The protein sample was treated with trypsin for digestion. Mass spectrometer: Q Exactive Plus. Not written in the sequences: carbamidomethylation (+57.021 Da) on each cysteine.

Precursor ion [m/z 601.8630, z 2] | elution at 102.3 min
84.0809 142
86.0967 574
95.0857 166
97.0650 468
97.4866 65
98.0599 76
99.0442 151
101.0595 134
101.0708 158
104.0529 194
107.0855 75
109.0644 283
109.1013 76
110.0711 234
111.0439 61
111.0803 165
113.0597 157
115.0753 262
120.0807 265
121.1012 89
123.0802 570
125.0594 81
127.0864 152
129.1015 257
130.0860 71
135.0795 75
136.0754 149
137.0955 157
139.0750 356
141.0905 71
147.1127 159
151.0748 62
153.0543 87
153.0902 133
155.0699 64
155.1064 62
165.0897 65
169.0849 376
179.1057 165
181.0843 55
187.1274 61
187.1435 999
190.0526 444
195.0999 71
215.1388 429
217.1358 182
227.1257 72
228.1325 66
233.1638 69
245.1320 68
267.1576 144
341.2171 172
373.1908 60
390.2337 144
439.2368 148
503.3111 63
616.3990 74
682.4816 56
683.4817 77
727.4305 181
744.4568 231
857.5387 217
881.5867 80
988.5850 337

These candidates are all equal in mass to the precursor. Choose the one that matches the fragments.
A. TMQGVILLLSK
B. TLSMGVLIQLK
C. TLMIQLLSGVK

TLMIQLLSGVK, labeled C. Match counts for b and y ions: 1 for A, 3 for B and 8 for C.

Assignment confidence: 99%
Peak annotations: 84.0809 K-NH3 immonium, 86.0967 L/I immonium, 101.0708 Q immonium, 104.0529 M immonium, 129.1015 y1-H2O, 130.0860 y1-NH3, 147.1127 y1, 187.1435 a2, 215.1388 b2, 373.1908 MIQ internal, 390.2337 y4, 503.3111 y5, 616.3990 y6, 727.4305 y7-NH3, 744.4568 y7, 857.5387 y8, 988.5850 y9